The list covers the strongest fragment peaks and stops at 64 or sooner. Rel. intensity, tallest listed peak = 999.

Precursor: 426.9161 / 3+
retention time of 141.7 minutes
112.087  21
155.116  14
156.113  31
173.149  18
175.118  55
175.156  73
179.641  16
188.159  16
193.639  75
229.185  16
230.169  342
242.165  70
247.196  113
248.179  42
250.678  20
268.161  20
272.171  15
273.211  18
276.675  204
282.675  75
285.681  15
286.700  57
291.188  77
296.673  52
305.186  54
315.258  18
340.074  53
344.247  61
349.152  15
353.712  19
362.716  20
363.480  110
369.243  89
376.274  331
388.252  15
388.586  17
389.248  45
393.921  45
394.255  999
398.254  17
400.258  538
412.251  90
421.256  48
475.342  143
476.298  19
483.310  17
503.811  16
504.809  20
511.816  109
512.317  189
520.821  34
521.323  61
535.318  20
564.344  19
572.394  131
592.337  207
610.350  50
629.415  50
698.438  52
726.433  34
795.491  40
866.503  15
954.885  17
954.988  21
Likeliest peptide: (+229.16)-RPS(+79.97)GPVK(+229.16) (almost certain, 99%)
Mods: a TMT 6/10/11-plex tag on the N-terminus, phosphorylation on S3 and a TMT 6/10/11-plex tag on K7; Elemental formula: C48[13C]8H98N13[15N]2O16P; Calculated monoisotopic mass: 1277.7263 Da; Precursor mass error: +0.2 ppm; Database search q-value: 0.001; Protein: J domain-containing protein (CHLRE_10g420100v5, A0A2K3D945); Order taken from the database: none
Peak assignments: precursor-H3PO4(3+) 394.26; whole tag 230.17; y1 376.27; b3-H3PO4(2+) 276.68; y2 475.34; y3 572.39; b1(2+) 193.64; b2(2+) 242.17; y3(2+) 286.70; b4-H3PO4(2+) 305.19; y5-H3PO4 698.44; y4 629.42; y6-H3PO4 795.49; R-NH3 immonium 112.09; b5-H3PO4(2+) 353.71

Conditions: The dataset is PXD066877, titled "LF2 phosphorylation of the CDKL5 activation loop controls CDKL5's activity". Species: Chlamydomonas reinhardtii. The sample: method: TMT 6-plex, Q Exactive Plus. Digest: trypsin. For these spectra the fragmentation method was HCD.